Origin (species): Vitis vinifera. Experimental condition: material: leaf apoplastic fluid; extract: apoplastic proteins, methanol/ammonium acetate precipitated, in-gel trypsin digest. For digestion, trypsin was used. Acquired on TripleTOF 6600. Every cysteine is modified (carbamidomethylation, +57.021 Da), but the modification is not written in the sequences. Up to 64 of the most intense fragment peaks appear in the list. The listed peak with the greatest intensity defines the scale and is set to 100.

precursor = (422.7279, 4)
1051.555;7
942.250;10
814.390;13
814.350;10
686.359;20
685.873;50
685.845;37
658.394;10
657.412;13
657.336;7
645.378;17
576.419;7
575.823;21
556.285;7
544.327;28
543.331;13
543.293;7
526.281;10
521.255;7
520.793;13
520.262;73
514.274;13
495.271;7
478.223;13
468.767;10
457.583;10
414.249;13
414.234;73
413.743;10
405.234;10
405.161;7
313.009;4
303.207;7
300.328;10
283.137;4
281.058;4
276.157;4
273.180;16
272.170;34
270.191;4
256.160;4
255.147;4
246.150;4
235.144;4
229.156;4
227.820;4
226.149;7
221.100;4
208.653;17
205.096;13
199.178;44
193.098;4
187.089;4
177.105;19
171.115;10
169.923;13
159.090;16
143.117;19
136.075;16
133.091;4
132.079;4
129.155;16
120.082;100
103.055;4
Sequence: FGLGYVDYKNDLKR
Posterior probability: 99%
Modifications: none
Formula: C78H118N20O22
Calculated mass: 1686.8730 Da
Share of listed intensity explained: 43%
Bond coverage: 10 of 13
Neutral mass: 1686.882 Da
Residues whose order the peaks leave open: Y8-K9, N10-D11, K13-R14
Peak assignments: imm. F 120.082, imm. Y 136.075, int. GL-CO 143.117, int. GL 171.115, a2 177.105, b2-H2O 187.089, b2 205.096, y3 2+ 208.653, y2 303.207, y11 3+ 457.583, y7 2+ 468.767, y12 3+ 495.271, y13 3+ 514.274, b5-H2O 520.262, y8 2+ 526.281, y9 2+ 575.823, y5 645.378, y10 2+ 657.336, y11 2+ 685.845, y8 1051.555